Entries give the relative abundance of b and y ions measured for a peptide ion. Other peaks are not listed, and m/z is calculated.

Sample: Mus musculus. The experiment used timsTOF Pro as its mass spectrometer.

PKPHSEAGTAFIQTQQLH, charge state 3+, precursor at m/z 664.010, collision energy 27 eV
{313.666, 23}[y5^2]  {377.696, 25}[y6^2]  {397.219, 24}[y3]
{434.238, 37}[y7^2]  {453.227, 44}[b9^2]  {460.267, 45}[b4]
{488.746, 66}[b10^2]  {507.772, 29}[y8^2]  {525.278, 31}[y4]
{547.299, 23}[b5]  {562.280, 63}[b11^2]  {593.814, 36}[y10^2]
{618.822, 78}[b12^2]  {626.326, 72}[y5]  {676.341, 19}[b6]
{682.852, 37}[b13^2]  {733.375, 52}[b14^2]  {747.378, 20}[b7]
{754.384, 100}[y6]  {797.405, 28}[b15^2]  {804.400, 12}[b8]
{861.434, 40}[b16^2]  {867.468, 38}[y7]  {882.937, 32}[y16^2]
{905.448, 30}[b9]  {917.976, 15}[b17^2]  {976.485, 28}[b10]
{1014.537, 24}[y8]  {1085.574, 10}[y9]

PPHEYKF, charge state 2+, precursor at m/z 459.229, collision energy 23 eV
{457.245, 35}[y3]  {461.214, 45}[b4]  {586.287, 54}[y4]
{624.278, 100}[b5]  {723.346, 21}[y5]  {752.373, 30}[b6]
{820.399, 61}[y6]

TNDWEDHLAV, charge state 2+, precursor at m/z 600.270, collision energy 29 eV
{331.125, 82}[b3]  {517.204, 61}[b4]  {554.293, 82}[y5]
{646.247, 57}[b5]  {683.336, 85}[y6]  {869.415, 100}[y7]
{898.333, 27}[b7]  {984.442, 30}[y8]  {1011.417, 31}[b8]
{1082.454, 45}[b9]  {1098.485, 12}[y9]

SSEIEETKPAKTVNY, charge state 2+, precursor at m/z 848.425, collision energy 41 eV
{296.124, 54}[y2]  {304.114, 86}[b3]  {395.193, 55}[y3]
{417.198, 47}[b4]  {496.240, 100}[y4]  {546.241, 57}[b5]
{675.283, 68}[b6]  {776.331, 42}[b7]  {792.425, 66}[y7]
{904.426, 9}[b8]  {920.520, 9}[y8]  {1021.568, 44}[y9]

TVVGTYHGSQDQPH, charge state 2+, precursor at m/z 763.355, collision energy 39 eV
{357.213, 55}[b4]  {458.261, 60}[b5]  {496.215, 100}[y4]
{621.324, 62}[b6]  {624.274, 32}[y5]  {711.306, 58}[y6]
{758.383, 49}[b7]  {768.327, 95}[y7]  {905.386, 74}[y8]